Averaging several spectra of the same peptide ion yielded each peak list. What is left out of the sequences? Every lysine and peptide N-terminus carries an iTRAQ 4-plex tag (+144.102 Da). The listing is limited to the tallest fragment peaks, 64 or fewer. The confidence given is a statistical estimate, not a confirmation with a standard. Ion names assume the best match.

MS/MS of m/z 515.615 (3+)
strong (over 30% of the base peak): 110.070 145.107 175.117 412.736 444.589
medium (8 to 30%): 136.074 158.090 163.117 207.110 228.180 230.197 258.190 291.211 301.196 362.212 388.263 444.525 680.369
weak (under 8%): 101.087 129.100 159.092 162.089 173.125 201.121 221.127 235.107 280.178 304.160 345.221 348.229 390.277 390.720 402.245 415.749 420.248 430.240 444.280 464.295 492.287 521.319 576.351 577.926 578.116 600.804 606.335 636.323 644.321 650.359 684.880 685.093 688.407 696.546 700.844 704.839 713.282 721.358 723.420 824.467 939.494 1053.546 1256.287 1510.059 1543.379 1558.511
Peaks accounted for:
145.107,cleaved tag
175.117,y1
412.736,y5++
230.197,a1
258.190,b1
158.090,y1-NH3
362.212,y4++
644.321,y9++
1053.546,y7
723.420,y4
721.358,b5
576.351,y3
345.221,b2
824.467,y5
939.494,y6
606.335,b4
492.287,b3
521.319,internal-TFK
600.804,y8++
650.359,internal-TFKE
464.295,a3
304.160,y2
Ranking: {"ISFNDTFKER": "near certain"}
Modifications: only the fixed ones
Chemical formula: C64[13C]6H109N17[15N]2O20
Backbone bonds with an ion: 9 of 9
Protein match: CBBY-like protein (CBBY, Q94K71)

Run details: Material from Arabidopsis thaliana was analysed. Peptide fragmentation: HCD.